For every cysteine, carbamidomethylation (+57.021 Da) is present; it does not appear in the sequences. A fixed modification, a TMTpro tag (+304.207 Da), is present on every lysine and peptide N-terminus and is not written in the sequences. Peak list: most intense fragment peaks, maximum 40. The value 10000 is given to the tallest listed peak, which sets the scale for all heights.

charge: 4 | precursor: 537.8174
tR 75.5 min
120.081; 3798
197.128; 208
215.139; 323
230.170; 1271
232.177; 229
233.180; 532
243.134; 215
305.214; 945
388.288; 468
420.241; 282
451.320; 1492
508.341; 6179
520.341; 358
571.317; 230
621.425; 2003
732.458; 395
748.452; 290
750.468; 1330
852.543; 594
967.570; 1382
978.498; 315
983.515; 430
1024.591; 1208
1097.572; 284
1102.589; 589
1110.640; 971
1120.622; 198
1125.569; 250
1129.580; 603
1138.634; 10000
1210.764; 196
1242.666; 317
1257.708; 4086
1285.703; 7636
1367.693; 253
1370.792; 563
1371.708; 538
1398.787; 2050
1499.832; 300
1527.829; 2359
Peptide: DKDGNFLELGK - 99%
Precursor error: -0.1 ppm
Matched intensity: 87%
Backbone bonds with an ion: 10 of 10
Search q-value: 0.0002
Protein match: Voltage-dependent calcium channel subunit alpha-2/delta-3 (Cacna2d3, Q8CFG5)
Organism: Rattus norvegicus
Measured neutral mass: 2147.240 Da
Residues whose order the peaks leave open: none
Fragment assignments: 451.320 (y1); 508.341 (y2); 621.425 (y3); 750.468 (y4); 420.241 (b1); 852.543 (b2); 967.570 (b3); 1024.591 (b4); 1138.634 (b5); 1285.703 (b6); 1398.787 (b7); 1527.829 (b8); 732.458 (y4-H2O); 1120.622 (b5-H2O); 1110.640 (a5); 1257.708 (a6); 1370.792 (a7); 1499.832 (a8); 215.139 (internal LE-CO); 243.134 (internal LE); 120.081 (imm(F)); 305.214 (cleaved tag)

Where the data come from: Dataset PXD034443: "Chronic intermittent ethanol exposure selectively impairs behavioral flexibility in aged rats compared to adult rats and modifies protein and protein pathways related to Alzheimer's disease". Source organism: Rattus norvegicus. Sample conditions: material: hippocampus; time: young adult (8 weeks old at start); tmt mix: ethanol gavage and water gavage rats; fraction: 5. The peptides come from proteins digested with trypsin. Mass spectrometer used: Q Exactive HF.